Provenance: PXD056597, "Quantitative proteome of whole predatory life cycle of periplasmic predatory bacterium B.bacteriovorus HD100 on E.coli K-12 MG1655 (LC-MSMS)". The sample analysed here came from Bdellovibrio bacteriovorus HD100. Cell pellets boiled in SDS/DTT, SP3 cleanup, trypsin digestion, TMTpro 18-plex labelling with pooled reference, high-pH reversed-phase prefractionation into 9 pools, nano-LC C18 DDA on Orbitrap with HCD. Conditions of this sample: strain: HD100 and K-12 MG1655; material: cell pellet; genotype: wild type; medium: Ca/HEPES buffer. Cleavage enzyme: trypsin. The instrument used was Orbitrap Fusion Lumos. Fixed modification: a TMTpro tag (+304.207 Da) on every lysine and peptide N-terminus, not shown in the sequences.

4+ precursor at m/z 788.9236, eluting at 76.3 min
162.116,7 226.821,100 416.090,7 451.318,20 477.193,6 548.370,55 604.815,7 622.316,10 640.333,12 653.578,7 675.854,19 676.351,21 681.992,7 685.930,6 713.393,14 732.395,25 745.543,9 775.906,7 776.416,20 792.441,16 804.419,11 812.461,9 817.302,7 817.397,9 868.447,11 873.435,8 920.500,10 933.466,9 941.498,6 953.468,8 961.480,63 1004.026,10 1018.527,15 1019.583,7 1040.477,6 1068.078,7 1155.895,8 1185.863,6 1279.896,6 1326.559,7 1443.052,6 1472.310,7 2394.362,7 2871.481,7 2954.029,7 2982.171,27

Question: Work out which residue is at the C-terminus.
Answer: K, that is, lysine.

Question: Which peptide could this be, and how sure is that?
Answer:
* SVSRDEVMAALSGQEGIVVQDEPK - very strong

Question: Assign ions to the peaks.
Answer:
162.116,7[?] 226.821,100[?] 416.090,7[?] 451.318,20[y1] 477.193,6[?] 548.370,55[y2] 604.815,7[b8^2+] 622.316,10[?] 640.333,12[b9^2+] 653.578,7[?] 675.854,19[b10^2+] 676.351,21[b10^2+ isotope] 681.992,7[?] 685.930,6[?] 713.393,14[?] 732.395,25[b11^2+] 745.543,9[?] 775.906,7[b12^2+] 776.416,20[?] 792.441,16[y4] 804.419,11[b13^2+] 812.461,9[?] 817.302,7[?] 817.397,9[?] 868.447,11[b14^2+] 873.435,8[?] 920.500,10[y5] 933.466,9[?] 941.498,6[?] 953.468,8[?] 961.480,63[b16^2+] 1004.026,10[?] 1018.527,15[?] 1019.583,7[?] 1040.477,6[?] 1068.078,7[?] 1155.895,8[?] 1185.863,6[?] 1279.896,6[?] 1326.559,7[?] 1443.052,6[?] 1472.310,7[?] 2394.362,7[?] 2871.481,7[?] 2954.029,7[?] 2982.171,27[?]

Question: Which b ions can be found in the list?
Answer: b8, b9, b10, b11, b12, b13, b14 and b16.

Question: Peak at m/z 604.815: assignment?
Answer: You are looking at b8^2+ at m/z 604.815, which corresponds to the first 8 residues (SVSRDEVM), charge 2+.